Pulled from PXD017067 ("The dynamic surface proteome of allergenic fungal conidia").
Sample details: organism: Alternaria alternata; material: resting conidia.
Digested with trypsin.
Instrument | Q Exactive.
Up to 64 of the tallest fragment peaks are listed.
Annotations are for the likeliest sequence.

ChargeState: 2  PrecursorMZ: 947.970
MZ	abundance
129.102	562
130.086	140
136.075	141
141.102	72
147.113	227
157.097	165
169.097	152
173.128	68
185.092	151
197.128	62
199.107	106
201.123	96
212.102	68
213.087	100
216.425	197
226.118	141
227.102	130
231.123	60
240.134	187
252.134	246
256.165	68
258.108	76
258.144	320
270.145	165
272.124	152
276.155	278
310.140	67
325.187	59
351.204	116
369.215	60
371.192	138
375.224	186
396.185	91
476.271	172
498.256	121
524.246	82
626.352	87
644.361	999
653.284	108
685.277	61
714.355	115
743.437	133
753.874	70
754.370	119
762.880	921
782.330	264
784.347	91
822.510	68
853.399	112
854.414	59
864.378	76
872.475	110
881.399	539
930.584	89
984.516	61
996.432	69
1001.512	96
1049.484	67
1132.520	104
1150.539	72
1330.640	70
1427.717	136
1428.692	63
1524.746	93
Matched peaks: 147.113 is y1 +K, 276.155 is y2 +E, 375.224 is y3 +V, 476.271 is y4 +T, 644.361 is y6 +PA, 872.475 is y8 +EV, 1001.512 is y9 +E, 1330.640 is y12 +SNQ, 714.355 is y13 2+ +P, 1524.746 is y14 +P, 762.880 is y14 2+, 157.097 is b2 +VG, 256.165 is b3 +V, 371.192 is b4 +D, 130.086 is y1-NH3, 258.144 is y2-H2O, 626.352 is y6-H2O, 753.874 is y14-H2O 2+, 754.370 is y14-NH3 2+, 129.102 is a2, 141.102 is internal PA-CO, 169.097 is internal PA, 173.128 is internal TV-CO, 185.092 is internal PS, 197.128 is internal VP, 201.123 is internal TV, 213.087 is internal DP, 252.134 is internal PAT-H2O, 258.108 is internal QE, 270.145 is internal PAT, 272.124 is internal GVD, 310.140 is internal DPP, 369.215 is internal VPAT, 396.185 is internal PPSN, 498.256 is internal PATVE, 524.246 is internal PPSNQ, 653.284 is internal PPSNQE, 685.277 is internal PSNQEE
Candidate sequences:
#1 VGVDPPSNQEEVPATVEK (confidence 99%)
Modified residues: none
Share of listed intensity explained: 68%
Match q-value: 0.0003
Observed mass: 1893.925 Da
Residues whose order the peaks leave open: V1-G2, S7-Q9, E11-V12, P13-A14